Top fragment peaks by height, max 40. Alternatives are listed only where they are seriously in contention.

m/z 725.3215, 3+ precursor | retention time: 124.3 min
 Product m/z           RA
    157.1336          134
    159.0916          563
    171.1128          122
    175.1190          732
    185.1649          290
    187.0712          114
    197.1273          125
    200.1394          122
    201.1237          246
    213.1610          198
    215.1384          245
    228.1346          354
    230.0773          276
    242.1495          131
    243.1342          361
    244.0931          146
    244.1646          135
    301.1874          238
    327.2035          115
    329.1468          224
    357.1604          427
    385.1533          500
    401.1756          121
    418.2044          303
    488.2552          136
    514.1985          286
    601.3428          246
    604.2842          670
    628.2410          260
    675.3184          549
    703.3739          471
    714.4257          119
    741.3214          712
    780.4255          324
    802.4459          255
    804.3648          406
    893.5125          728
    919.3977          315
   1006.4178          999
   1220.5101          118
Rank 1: C(+39.99)GALENLVNDVSDEAWNER
Match confidence: 70%
Competing matches: something unlisted - 30%
Observed mass: 2172.943 Da
Fragment annotation:
mz,ion
1006.4178,y8
175.1190,y1
741.3214,b7
604.2842,y4
159.0916,Imm-W
675.3184,y5
385.1533,b4
357.1604,a4
804.3648,y6
243.1342,internal LE
228.1346,internal NL
919.3977,y7
418.2044,y3
185.1649,internal LV-CO
514.1985,b5
230.0773,internal ND
628.2410,b6
215.1384,internal LE-CO
329.1468,internal VND
213.1610,internal LV
244.0931,internal EN
242.1495,internal GAL
200.1394,internal NL-CO
401.1756,y3-NH3
1220.5101,y10
327.2035,internal NLV

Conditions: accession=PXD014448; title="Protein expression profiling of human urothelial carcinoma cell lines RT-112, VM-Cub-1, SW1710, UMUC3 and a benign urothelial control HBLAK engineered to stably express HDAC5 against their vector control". Taxon: Homo sapiens. The sample: strain: RT-112; material: cultured cells; genotype: empty vector control; health: urothelial carcinoma; medium: DMEM GlutaMAX with 10% fetal calf serum. Proteolysis was carried out with trypsin. For these measurements the instrument was Q Exactive and fragmentation was done by HCD.